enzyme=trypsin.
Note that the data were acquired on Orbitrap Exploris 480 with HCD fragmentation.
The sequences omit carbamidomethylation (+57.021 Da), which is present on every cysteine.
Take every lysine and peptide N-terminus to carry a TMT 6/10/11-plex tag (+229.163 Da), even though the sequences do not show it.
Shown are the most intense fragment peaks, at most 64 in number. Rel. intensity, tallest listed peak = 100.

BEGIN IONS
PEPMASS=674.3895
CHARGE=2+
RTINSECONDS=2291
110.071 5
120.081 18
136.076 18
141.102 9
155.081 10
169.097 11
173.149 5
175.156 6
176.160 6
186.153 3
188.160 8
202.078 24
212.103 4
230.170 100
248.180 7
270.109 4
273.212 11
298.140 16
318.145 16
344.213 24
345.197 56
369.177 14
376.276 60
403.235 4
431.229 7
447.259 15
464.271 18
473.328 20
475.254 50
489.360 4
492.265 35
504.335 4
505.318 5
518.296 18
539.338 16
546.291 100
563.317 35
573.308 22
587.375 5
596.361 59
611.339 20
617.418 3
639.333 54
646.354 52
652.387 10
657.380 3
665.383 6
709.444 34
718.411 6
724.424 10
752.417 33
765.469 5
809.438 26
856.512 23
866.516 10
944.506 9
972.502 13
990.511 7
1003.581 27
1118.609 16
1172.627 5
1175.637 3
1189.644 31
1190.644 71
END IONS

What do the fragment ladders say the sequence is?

In neutral form, the 2+ precursor at m/z 674.3895 has a mass of 1346.764 Da.

Reading the y ions from the C-terminus, with water plus a proton (19.018) as the start:
y1 376.276: +357.258 = K(+229.16)
y2 539.338: +163.062 = Y
y3 596.361: +57.023 = G
y4 709.444: +113.083 = L/I
y5 856.512: +147.068 = F
y6 1003.581: +147.069 = F
How far from the last y ion to MH+? 344.19 = D with the terminal +229.16

b series, N-terminal end first, starting from the mass of a proton (1.007):
b1 345.197: +344.190 = D with the terminal +229.16
b2 492.265: +147.068 = F
b3 639.333: +147.068 = F
b4 752.417: +113.084 = L/I
b5 809.438: +57.021 = G
b6 972.502: +163.064 = Y
What remains between the final b ion and the whole peptide (MH+, less water)? 357.26 = K(+229.16)

Answer: the peptide is DFFLGYK, with calculated mass 1346.764 Da. The ladders do not distinguish L from I.

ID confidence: 0.99
Labelled peaks:
120.081  F immonium
136.076  Y immonium
230.170  intact tag
345.197  b1
376.276  y1
464.271  a2
492.265  b2
539.338  y2
596.361  y3
611.339  a3
639.333  b3
665.383  precursor-H2O++
709.444  y4
724.424  a4
752.417  b4
809.438  b5
856.512  y5
944.506  a6
972.502  b6
1003.581  y6